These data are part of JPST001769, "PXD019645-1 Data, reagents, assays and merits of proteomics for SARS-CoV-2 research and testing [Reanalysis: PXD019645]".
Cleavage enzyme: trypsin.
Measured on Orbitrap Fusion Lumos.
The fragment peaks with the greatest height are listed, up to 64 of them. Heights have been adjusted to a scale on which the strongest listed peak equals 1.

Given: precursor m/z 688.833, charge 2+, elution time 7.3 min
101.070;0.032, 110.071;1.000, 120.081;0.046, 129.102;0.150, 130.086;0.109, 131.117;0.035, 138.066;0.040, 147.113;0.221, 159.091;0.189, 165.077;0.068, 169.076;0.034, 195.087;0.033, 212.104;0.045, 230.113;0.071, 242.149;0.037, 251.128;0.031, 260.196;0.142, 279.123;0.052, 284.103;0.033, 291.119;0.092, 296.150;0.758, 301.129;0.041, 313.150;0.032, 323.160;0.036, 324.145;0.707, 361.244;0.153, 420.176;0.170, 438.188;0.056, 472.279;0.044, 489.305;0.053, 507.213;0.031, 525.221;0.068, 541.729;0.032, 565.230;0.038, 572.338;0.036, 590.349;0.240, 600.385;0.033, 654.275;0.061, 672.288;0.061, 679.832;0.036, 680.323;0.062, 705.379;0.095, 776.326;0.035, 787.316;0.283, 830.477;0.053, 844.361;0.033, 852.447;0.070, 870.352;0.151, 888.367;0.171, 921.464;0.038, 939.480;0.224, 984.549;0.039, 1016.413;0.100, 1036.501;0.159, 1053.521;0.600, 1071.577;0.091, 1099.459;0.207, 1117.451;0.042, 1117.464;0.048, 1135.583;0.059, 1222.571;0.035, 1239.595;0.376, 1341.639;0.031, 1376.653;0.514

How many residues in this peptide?
A total of 11 residues.

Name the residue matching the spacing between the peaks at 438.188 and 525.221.
The spacing comes out at 87.033. That corresponds to serine (S), residue mass 87.032.

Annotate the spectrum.
147.113 (y1 +K), 260.196 (y2 +L), 361.244 (y3 +T), 489.305 (y4 +Q), 590.349 (y5 +T), 705.379 (y6 +D), 852.447 (y7 +F), 939.480 (y8 +S), 1053.521 (y9 +N), 1239.595 (y10 +W), 324.145 (b2 +HW), 438.188 (b3 +N), 525.221 (b4 +S), 672.288 (b5 +F), 787.316 (b6 +D), 888.367 (b7 +T), 1016.413 (b8 +Q), 1117.464 (b9 +T), 129.102 (y1-H2O), 130.086 (y1-NH3), 472.279 (y4-NH3), 572.338 (y5-H2O), 921.464 (y8-H2O), 1036.501 (y9-NH3), 1222.571 (y10-NH3), 420.176 (b3-H2O), 507.213 (b4-H2O), 654.275 (b5-H2O), 870.352 (b7-H2O), 1099.459 (b9-H2O), 296.150 (a2), 679.832 (precursor-H2O++), 680.323 (precursor-NH3++), 1376.653 (precursor), 212.104 (int. TQ-H2O), 230.113 (int. TQ), 301.129 (int. WN), 101.070 (Imm-Q), 110.071 (Imm-H), 120.081 (Imm-F), 159.091 (Imm-W)

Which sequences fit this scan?
HWNSFDTQTLK (prob. 99%)

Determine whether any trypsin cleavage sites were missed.
Zero missed sites.

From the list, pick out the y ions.
y1, y2, y3, y4, y5, y6, y7, y8, y9 and y10.

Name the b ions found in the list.
b2, b3, b4, b5, b6, b7, b8 and b9.